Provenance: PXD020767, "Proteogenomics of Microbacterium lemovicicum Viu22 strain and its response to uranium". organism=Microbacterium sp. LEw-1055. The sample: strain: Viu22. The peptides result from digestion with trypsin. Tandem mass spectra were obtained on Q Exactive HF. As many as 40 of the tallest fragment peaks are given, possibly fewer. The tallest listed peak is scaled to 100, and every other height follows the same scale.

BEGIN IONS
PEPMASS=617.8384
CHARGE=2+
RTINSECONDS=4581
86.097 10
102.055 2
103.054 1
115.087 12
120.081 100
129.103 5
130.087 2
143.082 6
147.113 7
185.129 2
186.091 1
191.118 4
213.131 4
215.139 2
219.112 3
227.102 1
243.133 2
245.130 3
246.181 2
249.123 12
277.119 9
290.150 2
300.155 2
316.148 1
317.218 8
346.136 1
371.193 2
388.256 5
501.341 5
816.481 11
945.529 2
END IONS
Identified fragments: F immonium 120.08, a2 115.09, int(FE-CO) 249.12, y8 816.48, L/I immonium 86.10, int(FE) 277.12, y3 317.22, y1 147.11, b2 143.08, y4 388.26, y1-H2O 129.10, y5 501.34, int(AF-CO) 191.12, int(AF) 219.11, y1-NH3 130.09, int(DLAA) 371.19, y9 945.53, y2 246.18, int(DLA) 300.16, b3 290.15, int(LA) 185.13, E immonium 102.06
Matches:
1. AAFESLDLAAVK - firm
Calculated mass: 1233.6605 Da
Error: +1.4 ppm
Bond coverage: 8 of 11
Precursor neutral mass: 1233.662 Da
Order not fixed by the main ion series: S5-D7